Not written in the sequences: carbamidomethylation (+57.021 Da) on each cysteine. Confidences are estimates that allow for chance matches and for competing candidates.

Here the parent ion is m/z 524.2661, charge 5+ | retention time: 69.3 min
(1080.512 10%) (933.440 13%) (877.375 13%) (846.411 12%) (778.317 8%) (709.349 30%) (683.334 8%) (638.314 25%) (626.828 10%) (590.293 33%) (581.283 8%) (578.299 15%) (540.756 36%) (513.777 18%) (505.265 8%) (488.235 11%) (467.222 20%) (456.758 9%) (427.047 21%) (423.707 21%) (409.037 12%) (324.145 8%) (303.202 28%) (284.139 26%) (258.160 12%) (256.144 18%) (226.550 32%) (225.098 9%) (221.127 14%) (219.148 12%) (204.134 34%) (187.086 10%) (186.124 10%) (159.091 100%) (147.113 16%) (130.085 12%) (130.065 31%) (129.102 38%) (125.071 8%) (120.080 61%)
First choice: VKHWITFNEPWVFSHAGYDVGK 99%
Chemical formula: C126H173N31O31
Matched intensity: 79%
Bond coverage: 14 of 21
Measured neutral mass: 2616.294 Da
Annotated peaks: 159.091 [imm(W)], 120.080 [imm(F)], 129.102 [y1-18], 540.756 [y10^2+], 204.134 [y2], 590.293 [y11^2+], 709.349 [y7], 303.202 [y3], 284.139 [internal-PW], 638.314 [y6], 423.707 [y8^2+], 467.222 [y9^2+], 513.777 [b8^2+], 256.144 [internal-PW-28], 147.113 [y1], 578.299 [b9^2+], 933.440 [y9], 130.085 [y1-17], 846.411 [y8], 488.235 [y13^3+], 186.124 [y2-18], 1080.512 [y10], 626.828 [b10^2+], 225.098 [internal-SH], 456.758 [b7^2+], 581.283 [y5], 683.334 [y12^2+], 324.145 [internal-HW], 505.265 [b8-17^2+]

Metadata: Species: Arabidopsis thaliana. The protease used was trypsin. MS instrument: Orbitrap Exploris 480 | fragmentation: HCD.